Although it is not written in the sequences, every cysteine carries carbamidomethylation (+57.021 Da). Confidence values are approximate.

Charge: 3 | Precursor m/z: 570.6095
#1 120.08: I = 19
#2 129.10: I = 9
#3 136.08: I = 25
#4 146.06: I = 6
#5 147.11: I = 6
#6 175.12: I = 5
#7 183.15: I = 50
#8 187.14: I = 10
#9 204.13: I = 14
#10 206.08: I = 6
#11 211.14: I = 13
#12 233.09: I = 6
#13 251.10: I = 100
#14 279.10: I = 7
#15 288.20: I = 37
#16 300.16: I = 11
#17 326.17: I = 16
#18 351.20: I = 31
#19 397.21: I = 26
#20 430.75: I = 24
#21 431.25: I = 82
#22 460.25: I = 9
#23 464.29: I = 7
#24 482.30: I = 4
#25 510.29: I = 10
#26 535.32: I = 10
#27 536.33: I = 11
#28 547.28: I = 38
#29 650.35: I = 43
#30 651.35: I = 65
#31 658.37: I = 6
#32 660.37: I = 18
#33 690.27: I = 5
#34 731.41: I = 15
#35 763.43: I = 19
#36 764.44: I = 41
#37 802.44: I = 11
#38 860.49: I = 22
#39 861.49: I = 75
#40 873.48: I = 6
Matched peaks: 175.12: y1; 288.20: y2; 460.25: y4; 547.28: y5; 660.37: y6; 731.41: y7; 802.44: y8; 873.48: y9; 690.27: b6; 187.14: a2; 120.08: F immonium
Assignment: TLDECAFAAAISGDLR (0.99)
Mods: only the fixed ones | Molecular formula: C72H116N20O26S | Error: -1.4 ppm | Bond coverage: 9 of 15 | Organism: Segatella baroniae | Observed mass: 1708.807 Da | Order not shown by the fragments: T1-A6, G13-D14
Apparently also in the isolation window: DYPIDAIFGK [z=2] - 147.11: y1; 204.13: y2; 279.10: b2; 351.20: y3; 464.29: y4; 535.32: y5; 650.35: y6; 763.43: y7; 860.49: y8

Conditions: Sampled organism(s): Segatella baroniae B14. The sample was digested using trypsin. Fragmentation was carried out by HCD, with Q Exactive HF as the instrument.